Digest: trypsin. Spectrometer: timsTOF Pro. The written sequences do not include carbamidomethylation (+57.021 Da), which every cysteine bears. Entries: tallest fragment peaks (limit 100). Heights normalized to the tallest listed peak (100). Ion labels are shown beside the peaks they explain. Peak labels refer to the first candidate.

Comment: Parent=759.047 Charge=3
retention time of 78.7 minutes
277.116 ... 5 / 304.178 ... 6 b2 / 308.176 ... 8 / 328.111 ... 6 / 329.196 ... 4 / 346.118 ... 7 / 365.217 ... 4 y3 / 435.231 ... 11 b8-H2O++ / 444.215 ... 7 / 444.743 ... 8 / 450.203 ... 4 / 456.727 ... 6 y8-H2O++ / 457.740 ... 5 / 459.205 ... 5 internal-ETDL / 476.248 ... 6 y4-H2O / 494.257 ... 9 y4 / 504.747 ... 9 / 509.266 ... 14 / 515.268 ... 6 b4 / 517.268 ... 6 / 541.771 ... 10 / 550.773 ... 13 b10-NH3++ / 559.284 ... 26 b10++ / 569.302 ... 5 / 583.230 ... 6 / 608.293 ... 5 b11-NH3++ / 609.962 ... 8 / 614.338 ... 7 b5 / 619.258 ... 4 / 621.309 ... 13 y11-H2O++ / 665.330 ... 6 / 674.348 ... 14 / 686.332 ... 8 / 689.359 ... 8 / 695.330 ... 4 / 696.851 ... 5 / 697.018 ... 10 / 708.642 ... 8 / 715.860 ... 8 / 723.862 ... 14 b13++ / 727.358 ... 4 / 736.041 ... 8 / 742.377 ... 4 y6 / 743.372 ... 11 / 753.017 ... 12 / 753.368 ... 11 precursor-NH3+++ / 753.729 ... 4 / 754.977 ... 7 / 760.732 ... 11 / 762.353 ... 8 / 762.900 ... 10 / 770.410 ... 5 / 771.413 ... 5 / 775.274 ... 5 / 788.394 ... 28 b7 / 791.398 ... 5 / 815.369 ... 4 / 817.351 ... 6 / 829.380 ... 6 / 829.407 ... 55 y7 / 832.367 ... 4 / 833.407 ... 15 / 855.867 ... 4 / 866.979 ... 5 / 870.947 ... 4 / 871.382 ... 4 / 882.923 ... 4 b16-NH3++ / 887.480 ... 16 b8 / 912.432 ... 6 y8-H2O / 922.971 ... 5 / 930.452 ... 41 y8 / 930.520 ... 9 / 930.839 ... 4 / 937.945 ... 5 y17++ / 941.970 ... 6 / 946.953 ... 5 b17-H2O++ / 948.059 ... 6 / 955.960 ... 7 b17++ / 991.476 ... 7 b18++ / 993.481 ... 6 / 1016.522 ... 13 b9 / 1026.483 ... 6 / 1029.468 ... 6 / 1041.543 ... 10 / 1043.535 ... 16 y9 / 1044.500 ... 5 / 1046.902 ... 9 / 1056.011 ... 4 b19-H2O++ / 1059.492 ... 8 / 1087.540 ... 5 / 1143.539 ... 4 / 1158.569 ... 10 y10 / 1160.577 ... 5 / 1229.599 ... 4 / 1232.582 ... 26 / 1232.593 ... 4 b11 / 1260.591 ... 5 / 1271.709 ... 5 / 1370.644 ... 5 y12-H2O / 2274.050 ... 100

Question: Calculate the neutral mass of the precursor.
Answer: 2274.119 Da = 3 × (m/z − 1.00728).

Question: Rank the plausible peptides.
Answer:
* RFPNVSSVETDLTSTFEAFK, near certain